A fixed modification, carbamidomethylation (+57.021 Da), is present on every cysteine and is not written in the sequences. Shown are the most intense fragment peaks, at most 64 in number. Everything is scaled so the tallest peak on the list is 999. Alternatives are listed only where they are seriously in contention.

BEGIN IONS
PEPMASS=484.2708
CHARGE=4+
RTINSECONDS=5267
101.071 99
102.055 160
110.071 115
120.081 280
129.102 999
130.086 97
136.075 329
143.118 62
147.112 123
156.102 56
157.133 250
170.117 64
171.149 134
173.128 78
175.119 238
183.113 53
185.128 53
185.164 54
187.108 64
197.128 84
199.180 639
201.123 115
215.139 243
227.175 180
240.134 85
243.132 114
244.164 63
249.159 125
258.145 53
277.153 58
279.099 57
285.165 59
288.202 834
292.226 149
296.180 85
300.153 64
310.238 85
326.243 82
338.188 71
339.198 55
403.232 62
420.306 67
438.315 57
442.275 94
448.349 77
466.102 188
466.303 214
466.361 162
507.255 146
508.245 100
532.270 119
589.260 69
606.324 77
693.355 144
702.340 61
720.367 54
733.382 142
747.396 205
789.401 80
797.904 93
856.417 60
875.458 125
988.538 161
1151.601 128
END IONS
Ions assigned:
101.071  imm Q
102.055  imm E
136.075  imm Y
175.119  y1+
199.180  a2+
227.175  b2+
288.202  y2+
300.153  LEG internal
403.232  y3+
532.270  y4+
733.382  y12++
747.396  y6+
797.904  y13++
875.458  y7+
988.538  y8+
1151.601  y9+
Call: LLLEGEKYLQSKEDLR
Assignment confidence: 0.99
Other possibilities: n/a
Mods: none
Intensity explained: 38%
Protein's organism: Homo sapiens
Residues whose order the peaks leave open: G5-K7, S11-K12

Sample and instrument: organism=Homo sapiens. Experimental condition: material: peripheral blood mononuclear cells; treatment: untreated control; extract: nuclear proteins; method: Q Exactive LC-MS/MS. Protein digestion was performed with trypsin. Fragmentation mode: HCD.